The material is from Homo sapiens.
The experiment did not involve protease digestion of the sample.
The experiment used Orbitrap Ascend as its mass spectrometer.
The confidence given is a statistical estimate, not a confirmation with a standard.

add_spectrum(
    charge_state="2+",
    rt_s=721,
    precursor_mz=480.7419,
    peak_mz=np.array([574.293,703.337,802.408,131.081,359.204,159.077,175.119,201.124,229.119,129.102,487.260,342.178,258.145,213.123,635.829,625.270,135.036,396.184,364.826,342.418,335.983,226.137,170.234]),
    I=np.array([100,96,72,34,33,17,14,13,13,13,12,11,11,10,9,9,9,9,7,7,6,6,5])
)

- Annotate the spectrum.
  175.119 (y(1) +R); 359.204 (y(3) +PS); 487.260 (y(4) +Q); 574.293 (y(5) +S); 703.337 (y(6) +E); 802.408 (y(7) +V); 159.077 (b(2) +SA); 258.145 (b(3) +V); 342.178 (y(3)-NH3); 131.081 (a(2)); 201.124 (VE-CO internal); 229.119 (VE internal)

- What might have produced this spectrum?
  SAVESQPSR - 0.99

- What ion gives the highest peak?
  Assignment for m/z 574.293: y(5), i.e. the last 5 residues (SQPSR), charge 1+.

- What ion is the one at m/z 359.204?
  m/z 359.204 represents y(3), namely the last 3 residues (PSR), charge 1+.

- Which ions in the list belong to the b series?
  b2 and b3.

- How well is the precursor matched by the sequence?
  Calculation gives m/z 480.7409, hence an error of +2.1 ppm.